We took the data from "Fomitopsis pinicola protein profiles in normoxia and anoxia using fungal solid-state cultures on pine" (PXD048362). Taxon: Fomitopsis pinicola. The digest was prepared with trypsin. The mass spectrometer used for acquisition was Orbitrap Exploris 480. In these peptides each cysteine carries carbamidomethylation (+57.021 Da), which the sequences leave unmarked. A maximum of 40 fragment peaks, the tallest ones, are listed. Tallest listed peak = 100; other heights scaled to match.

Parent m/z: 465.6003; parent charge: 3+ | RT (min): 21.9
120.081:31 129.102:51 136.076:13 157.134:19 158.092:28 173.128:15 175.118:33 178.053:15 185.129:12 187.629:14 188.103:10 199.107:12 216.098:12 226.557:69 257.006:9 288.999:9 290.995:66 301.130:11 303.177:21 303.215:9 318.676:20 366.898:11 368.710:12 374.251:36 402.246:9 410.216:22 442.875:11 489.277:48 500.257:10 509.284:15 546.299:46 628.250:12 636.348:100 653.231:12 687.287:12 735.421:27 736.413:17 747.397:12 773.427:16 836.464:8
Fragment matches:
- y1-NH3, 158.092
- y1, 175.118
- b2-NH3, 199.107
- y3, 303.177
- b7++, 368.710
- y4, 402.246
- b4, 410.216
- y5, 489.277
- b5, 509.284
- y6, 546.299
- b7, 736.413
- y8, 773.427
Likeliest peptide: KSGHVINLGSVAGR (99%)
Modified residues: none; Molecular formula: C59H103N21O18; Monoisotopic mass: 1393.7790 Da; Precursor error: +0.1 ppm; Bond coverage: 9 of 13; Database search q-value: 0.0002